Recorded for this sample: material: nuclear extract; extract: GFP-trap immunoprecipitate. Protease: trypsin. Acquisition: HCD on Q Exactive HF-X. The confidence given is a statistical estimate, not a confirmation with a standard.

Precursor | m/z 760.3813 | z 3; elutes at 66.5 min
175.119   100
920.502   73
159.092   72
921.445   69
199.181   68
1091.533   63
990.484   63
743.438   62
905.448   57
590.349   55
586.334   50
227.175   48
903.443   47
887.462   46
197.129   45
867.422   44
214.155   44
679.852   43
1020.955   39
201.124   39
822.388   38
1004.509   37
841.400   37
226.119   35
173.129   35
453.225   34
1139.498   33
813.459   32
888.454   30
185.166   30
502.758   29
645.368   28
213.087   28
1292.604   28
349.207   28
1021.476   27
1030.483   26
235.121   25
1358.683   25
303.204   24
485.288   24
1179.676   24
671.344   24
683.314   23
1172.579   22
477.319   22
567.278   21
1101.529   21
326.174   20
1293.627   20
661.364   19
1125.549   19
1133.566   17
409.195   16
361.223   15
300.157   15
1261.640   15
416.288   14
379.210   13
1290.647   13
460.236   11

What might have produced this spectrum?
KQTMGFEVPGLTSEENGLSVR
Assignment confidence: high, 99%

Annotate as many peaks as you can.
175.119 = y1 | 921.445 = b8 | 1091.533 = y10 | 990.484 = y9 | 903.443 = y8 | 867.422 = y16^2 | 679.852 = y13^2 | 822.388 = b7 | 645.368 = y6 | 1358.683 = y13 | 671.344 = y13-17^2 | 326.174 = internal-EVP | 361.223 = y3 | 1261.640 = y12

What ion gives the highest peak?
What appears at m/z 175.119 is y1, namely the last residue (R), charge 1+.

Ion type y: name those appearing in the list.
y1, y3, y6, y8, y9, y10, y12, y13 and y16.

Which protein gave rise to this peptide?
HBS1-like protein (Hbs1l, Q69ZS7), residues 167 to 187.

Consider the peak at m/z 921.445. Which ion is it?
The signal at m/z 921.445 corresponds to b8, namely the first 8 residues (KQTMGFEV), charge 1+.